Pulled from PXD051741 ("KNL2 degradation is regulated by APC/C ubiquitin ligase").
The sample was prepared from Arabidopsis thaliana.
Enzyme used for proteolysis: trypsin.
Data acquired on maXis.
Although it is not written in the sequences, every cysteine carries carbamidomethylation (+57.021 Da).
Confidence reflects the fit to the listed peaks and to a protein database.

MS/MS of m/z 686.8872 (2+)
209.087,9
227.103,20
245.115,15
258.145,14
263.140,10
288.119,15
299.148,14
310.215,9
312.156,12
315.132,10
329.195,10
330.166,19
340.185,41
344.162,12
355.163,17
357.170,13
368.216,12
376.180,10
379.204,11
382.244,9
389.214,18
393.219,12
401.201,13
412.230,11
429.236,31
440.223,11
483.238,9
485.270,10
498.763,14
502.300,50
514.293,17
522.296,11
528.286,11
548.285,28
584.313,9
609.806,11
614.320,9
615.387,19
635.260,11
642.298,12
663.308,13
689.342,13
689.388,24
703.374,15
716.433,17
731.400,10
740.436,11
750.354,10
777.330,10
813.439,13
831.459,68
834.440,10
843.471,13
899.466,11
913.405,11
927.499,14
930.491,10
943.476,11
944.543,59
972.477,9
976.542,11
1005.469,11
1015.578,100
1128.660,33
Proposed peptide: (ac)-TTIAIDTILNQK
Estimated confidence: 85%
Other possibilities: other, probability 15%
Modified residues: acetylation on the N-terminus | Theoretical neutral mass: 1371.7609 Da | Precursor mass error: -0.8 ppm | Bonds covered: 8 of 11 | Measured neutral mass: 1371.760 Da | Order taken from the database: T1-T2, N10-K12
Peak annotations:
y3	389.214
y4	502.300
y5	615.387
y6	716.433
y7	831.459
y8	944.543
y9	1015.578
y10	1128.660
b2	245.115
b4	429.236
y2-17	258.145
y4-17	485.270
y7-18	813.439
b2-18	227.103
b3-18	340.185
int(IDT-18)	312.156
int(IDT)	330.166
int(AIDT)	401.201